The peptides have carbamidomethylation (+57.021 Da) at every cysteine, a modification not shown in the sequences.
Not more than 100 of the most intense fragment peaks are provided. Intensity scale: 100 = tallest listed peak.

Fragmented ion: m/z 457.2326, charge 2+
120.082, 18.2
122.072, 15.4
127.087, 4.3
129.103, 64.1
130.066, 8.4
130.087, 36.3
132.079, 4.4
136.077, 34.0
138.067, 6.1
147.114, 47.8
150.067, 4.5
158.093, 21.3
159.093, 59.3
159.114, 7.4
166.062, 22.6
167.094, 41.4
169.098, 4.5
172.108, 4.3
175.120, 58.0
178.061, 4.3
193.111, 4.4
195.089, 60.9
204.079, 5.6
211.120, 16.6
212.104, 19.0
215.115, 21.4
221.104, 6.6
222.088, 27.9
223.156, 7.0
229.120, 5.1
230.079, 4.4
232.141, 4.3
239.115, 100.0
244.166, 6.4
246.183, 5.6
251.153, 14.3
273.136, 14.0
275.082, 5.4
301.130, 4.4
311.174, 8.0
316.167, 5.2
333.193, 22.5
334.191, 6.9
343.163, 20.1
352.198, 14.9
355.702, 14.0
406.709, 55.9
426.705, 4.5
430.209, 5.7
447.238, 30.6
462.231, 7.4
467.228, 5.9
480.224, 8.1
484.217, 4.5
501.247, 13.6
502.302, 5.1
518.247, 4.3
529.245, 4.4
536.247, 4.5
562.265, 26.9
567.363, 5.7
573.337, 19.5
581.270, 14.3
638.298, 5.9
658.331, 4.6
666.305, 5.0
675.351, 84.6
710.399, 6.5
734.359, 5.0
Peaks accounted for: y1-18 129.103 | y1-17 130.087 | y1 147.114 | immonium W 159.093 | a2 211.120 | b2-18 221.104 | internal HL-28 223.156 | internal LD 229.120 | internal DN 230.079 | b2 239.115 | internal HL 251.153 | internal NW-28 273.136 | internal NW 301.130 | y2-17 316.167 | y2 333.193 | b3-18 334.191 | internal LDN 343.163 | b3 352.198 | y6(2+) 406.709 | y3-17 430.209 | y3 447.238 | b4 467.228 | internal HLDN 480.224 | internal LDNW 529.245 | y4 562.265 | b5 581.270 | y5 675.351
Call: THLDNWK, 99%
Mass error: +5.8 ppm
Share of listed intensity explained: 56%
Precursor neutral mass: 912.451 Da
Stretches of unproven order: none

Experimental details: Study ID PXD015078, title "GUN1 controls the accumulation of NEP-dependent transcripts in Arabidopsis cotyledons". The material is from Arabidopsis thaliana. Conditions of this sample: strain: Col-0; genotype: wild type; material: seedlings (cotyledons); treatment: lincomycin; time: 6 days after sowing; extract: soluble protein fraction. Cleavage enzyme: trypsin. The mass spectrometer used for acquisition was Q Exactive.